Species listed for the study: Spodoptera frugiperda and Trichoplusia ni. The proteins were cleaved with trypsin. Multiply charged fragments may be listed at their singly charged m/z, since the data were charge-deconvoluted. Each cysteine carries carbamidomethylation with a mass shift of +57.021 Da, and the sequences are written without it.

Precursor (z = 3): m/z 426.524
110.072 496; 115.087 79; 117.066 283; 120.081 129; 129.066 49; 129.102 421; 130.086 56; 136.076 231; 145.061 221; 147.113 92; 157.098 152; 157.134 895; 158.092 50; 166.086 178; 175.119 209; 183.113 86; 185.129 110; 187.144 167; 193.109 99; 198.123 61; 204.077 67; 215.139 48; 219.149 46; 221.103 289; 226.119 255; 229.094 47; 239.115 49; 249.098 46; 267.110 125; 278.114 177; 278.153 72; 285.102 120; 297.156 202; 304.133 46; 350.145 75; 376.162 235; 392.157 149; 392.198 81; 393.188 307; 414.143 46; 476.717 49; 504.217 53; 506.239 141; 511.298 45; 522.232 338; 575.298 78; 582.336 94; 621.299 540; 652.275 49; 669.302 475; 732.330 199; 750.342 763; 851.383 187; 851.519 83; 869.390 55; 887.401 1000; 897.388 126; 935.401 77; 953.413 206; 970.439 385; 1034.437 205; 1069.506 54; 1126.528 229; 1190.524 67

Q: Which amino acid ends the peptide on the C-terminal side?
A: R = arginine.

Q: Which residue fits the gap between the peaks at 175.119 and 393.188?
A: The peaks are 218.069 apart, matching tryptophan (W) with dioxidation with residue mass 218.069.

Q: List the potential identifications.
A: SGVM[Oxidation]HEVEW[Dioxidation]R
Certainty: 90%
Competing matches: none

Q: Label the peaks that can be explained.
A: y6 (887.401), y5 (750.342), y4 (621.299), imm H (110.072), internal GV-CO (129.102), y7-CH4SO (970.439), y3 (522.232), y2 (393.188), a2 (117.066), b3-H2O (226.119), y2-NH3 (376.162), y9-CH4SO (1126.528), b2 (145.061), y1 (175.119), y7 (1034.437), y5-H2O (732.330), internal GV (157.098), internal HE (267.110), internal M[Oxidation]H (285.102), y9 (1190.524), y6-H2O (869.390), y8-CH4SO (1069.506), y3-H2O (504.217), y1-NH3 (158.092), internal HE-CO (239.115), internal M[Oxidation]HE (414.143), internal HE-H2O (249.098), internal GVM[Oxidation] (304.133)

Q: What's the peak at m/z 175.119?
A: m/z 175.119 is assigned as y1, that is, the last residue (R), charge 1+.

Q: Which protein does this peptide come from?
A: Signal recognition particle subunit SRP68 (LOC118264235, A0A2H1WXZ3, Spodoptera frugiperda), residues 260 to 269; the same sequence is also encoded elsewhere (other genes: 1).

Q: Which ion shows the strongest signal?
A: m/z 887.401 corresponds to y6, i.e. the last 6 residues (HEVEWR), charge 1+.

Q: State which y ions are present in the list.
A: y1, y2, y3, y4, y5, y6, y7 and y9.